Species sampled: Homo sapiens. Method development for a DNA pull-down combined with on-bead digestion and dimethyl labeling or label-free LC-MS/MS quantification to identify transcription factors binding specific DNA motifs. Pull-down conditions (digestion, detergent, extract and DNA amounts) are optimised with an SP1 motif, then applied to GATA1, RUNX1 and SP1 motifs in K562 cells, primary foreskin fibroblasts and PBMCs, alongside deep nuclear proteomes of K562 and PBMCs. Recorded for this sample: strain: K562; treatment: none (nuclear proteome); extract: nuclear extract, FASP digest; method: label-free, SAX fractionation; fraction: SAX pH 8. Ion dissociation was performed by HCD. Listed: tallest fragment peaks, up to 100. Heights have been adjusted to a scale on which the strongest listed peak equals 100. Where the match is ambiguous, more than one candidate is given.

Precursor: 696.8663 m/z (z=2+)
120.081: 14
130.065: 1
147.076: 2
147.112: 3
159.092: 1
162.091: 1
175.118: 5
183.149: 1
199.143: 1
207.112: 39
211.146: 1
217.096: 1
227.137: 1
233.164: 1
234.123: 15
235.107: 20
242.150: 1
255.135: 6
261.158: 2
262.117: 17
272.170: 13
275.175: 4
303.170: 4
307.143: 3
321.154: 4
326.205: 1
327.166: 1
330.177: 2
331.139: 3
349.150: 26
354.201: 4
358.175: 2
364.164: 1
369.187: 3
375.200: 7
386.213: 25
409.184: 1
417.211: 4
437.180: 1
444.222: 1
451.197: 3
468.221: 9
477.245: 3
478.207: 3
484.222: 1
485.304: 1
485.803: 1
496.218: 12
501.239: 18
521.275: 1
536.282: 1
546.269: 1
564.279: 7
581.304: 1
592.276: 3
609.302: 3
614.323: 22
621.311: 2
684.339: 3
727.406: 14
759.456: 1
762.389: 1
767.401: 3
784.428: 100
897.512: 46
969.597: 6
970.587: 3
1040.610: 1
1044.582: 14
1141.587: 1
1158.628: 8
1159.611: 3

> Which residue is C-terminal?
Arginine, i.e. R.

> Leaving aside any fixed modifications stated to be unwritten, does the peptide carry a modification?
No, none.

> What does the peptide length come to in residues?
12 residues long.

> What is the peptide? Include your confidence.
SFNFLGLLDNPR (99%)

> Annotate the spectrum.
imm. F: 120.081
y1+: 175.118
a2+: 207.112
b2-H2O+: 217.096
FL-CO internal: 233.164
FN-CO internal: 234.123
b2+: 235.107
FL internal: 261.158
FN internal: 262.117
y2+: 272.170
a3+: 321.154
b3-H2O+: 331.139
b3+: 349.150
y3-NH3+: 369.187
NFL internal: 375.200
y3+: 386.213
FNF internal: 409.184
a4+: 468.221
b4-H2O+: 478.207
b4+: 496.218
y4+: 501.239
a5+: 581.304
b5-NH3+: 592.276
b5+: 609.302
y5+: 614.323
y6+: 727.406
y7-NH3+: 767.401
y7+: 784.428
y8+: 897.512
y9+: 1044.582
y10-NH3+: 1141.587
y10+: 1158.628

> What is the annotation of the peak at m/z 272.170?
Peak m/z 272.170 -> y2+: the last 2 residues (PR), charge 1+.